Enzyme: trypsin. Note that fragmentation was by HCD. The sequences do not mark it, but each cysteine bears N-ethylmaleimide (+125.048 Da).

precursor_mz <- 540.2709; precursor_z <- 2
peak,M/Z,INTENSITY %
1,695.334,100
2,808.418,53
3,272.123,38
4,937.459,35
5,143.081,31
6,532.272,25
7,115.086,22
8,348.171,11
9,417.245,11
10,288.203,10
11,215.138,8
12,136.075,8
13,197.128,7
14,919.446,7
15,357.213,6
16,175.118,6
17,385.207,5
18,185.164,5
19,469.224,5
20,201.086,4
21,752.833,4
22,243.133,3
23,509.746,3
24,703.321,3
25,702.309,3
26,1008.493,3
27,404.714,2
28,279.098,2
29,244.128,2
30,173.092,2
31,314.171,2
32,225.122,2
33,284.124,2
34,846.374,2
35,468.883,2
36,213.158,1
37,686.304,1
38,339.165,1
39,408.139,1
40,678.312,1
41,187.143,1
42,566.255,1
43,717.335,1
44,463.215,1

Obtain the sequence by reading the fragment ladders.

The neutral mass is 1078.527 Da for the 2+ precursor at m/z 540.2709.

y series from the C-terminal end, starting value H2O + H+ (19.018):
y1 175.118: +156.100 = R
y2 288.203: +113.085 = L/I
y3 417.245: +129.042 = E
y4 532.272: +115.027 = D
y5 695.334: +163.062 = Y
y6 808.418: +113.084 = L/I
y7 937.459: +129.041 = E
y8 1008.493: +71.034 = A
The whole peptide (MH+) lies 71.04 above the last y ion, matching A

b ions: N-terminus first, starting mass one proton (1.007):
b2 143.081: +142.074 = a gap consistent with A + A
b3 272.123: +129.042 = E
b4 385.207: +113.084 = L/I

The match is AAEIYDELR (calculated mass 1078.529 Da). The mass differences alone cannot distinguish L from I.

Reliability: near certain, 99%
Fragment assignments:
175.12  y1
288.20  y2
417.25  y3
532.27  y4
695.33  y5
348.17  y5++
808.42  y6
404.71  y6++
937.46  y7
1008.49  y8
143.08  b2
272.12  b3
385.21  b4
678.31  y5-NH3
339.17  y5-H2O++
919.45  y7-H2O
115.09  a2
244.13  a3
357.21  a4
173.09  internal AE-CO
201.09  internal AE
215.14  internal EI-CO
225.12  internal EI-H2O
243.13  internal EI
279.10  internal YD
314.17  internal AEI
408.14  internal YDE
136.08  Imm-Y